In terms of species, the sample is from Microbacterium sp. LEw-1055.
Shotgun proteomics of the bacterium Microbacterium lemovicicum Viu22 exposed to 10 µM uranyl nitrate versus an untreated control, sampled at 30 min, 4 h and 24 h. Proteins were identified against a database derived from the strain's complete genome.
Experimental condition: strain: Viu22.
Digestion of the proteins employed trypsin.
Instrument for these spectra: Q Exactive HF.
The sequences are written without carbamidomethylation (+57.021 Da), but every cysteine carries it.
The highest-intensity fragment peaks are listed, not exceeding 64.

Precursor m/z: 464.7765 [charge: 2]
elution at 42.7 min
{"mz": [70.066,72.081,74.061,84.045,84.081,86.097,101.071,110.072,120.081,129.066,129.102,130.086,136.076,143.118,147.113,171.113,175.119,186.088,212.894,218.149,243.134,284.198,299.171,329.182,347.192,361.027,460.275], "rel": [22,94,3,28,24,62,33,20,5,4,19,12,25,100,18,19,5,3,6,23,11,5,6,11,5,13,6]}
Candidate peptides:
* AVQGLLEAK, almost certain, 99%
PTMs: none
Molecular formula: C41H73N11O13
Calculated mass: 927.5389 Da
Precursor error: -0.5 ppm
Matched intensity: 82%
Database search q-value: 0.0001
Assignments: 72.081 V immonium, 84.045 E-H2O immonium, 84.081 K-NH3 immonium, 86.097 L/I immonium, 101.071 Q immonium, 129.102 y1-H2O+, 130.086 y1-NH3+, 143.118 a2+, 147.113 y1+, 171.113 b2+, 186.088 QG internal, 218.149 y2+, 243.134 LE internal, 284.198 GLL internal, 299.171 b3+, 329.182 y3-H2O+, 347.192 y3+, 460.275 y4+